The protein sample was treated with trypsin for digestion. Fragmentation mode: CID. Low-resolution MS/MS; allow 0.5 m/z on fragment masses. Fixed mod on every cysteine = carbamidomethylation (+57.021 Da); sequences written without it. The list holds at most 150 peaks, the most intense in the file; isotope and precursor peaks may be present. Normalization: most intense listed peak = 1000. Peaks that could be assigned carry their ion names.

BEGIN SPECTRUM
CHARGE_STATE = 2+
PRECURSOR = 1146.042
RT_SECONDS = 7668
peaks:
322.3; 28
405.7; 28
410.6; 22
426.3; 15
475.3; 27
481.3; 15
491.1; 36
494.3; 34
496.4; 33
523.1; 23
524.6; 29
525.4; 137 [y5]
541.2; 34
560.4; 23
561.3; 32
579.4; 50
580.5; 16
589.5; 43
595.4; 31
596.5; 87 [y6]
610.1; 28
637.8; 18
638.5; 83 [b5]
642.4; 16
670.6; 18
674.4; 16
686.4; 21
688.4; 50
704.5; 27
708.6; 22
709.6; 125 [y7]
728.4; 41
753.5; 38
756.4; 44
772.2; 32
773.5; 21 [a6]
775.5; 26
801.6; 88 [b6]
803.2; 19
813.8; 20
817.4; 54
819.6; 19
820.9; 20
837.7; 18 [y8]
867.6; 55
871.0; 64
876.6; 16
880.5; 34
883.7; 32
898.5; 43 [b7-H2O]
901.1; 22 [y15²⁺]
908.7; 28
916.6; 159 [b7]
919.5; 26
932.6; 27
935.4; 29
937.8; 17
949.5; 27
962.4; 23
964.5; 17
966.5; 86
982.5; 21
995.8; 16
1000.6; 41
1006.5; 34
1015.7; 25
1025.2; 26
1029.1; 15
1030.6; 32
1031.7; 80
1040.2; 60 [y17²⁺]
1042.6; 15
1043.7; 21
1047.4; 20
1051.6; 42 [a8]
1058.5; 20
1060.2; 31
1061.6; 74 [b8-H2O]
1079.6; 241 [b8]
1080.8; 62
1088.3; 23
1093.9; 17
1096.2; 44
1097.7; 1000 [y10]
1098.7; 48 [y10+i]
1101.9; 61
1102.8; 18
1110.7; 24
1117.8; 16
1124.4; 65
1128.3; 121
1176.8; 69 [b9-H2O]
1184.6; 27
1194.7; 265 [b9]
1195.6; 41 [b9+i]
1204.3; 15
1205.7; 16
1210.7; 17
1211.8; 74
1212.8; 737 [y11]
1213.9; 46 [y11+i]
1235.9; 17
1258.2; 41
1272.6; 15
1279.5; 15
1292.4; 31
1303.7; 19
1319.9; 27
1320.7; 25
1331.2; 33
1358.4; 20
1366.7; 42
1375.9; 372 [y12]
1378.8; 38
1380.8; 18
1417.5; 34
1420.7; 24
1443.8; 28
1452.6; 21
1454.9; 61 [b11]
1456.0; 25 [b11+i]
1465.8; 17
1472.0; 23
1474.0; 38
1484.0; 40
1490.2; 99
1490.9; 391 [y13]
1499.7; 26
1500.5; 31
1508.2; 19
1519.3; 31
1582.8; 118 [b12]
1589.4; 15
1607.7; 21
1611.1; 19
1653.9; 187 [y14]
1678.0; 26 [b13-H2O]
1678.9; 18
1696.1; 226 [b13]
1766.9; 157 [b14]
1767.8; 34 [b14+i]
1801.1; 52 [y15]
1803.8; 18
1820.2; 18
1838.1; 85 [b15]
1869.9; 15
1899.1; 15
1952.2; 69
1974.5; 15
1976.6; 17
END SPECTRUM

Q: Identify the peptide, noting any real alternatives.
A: VIYDFYDYDPYQLAANNAK[Label:13C(6)15N(2)] (almost certain, 99%)

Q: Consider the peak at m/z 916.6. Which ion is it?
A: m/z 916.6 = b7; the first 7 residues (VIYDFYD), charge 1+.